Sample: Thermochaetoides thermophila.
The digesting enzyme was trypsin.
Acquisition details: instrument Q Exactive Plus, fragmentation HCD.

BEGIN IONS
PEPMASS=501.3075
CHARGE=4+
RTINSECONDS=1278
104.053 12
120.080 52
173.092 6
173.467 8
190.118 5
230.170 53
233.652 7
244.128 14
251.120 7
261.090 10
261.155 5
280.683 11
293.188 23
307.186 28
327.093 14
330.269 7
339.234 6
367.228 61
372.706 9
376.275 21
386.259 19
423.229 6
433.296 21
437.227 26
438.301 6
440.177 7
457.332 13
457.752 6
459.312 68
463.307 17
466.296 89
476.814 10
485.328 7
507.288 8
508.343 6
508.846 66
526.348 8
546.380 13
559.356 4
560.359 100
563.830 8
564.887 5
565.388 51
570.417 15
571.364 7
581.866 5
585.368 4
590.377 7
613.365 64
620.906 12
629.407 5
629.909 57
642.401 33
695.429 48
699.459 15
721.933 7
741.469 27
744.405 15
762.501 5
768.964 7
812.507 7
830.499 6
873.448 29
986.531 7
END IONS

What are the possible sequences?
[+229.1629]-HVFMELVK[+229.1629]PSK[+229.1629] [confident]

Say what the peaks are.
  104.053 imm. M
  120.080 imm. F
  230.170 whole tag
  233.652 b2²⁺
  261.090 internal ME
  280.683 y3²⁺
  307.186 b3²⁺
  339.234 a1
  367.228 b1
  372.706 b4²⁺
  376.275 y1
  437.227 b5²⁺
  438.301 a2
  457.332 internal VK[+229.1629]
  459.312 y4²⁺
  463.307 y2
  466.296 b2
  508.846 y5²⁺
  560.359 y3
  565.388 y6²⁺
  570.417 internal LVK[+229.1629]
  585.368 a3
  613.365 b3
  620.906 y7-H2O²⁺
  629.909 y7²⁺
  695.429 y8²⁺
  699.459 internal ELVK[+229.1629]
  721.933 b8²⁺
  744.405 b4
  768.964 y9²⁺
  873.448 b5
  986.531 b6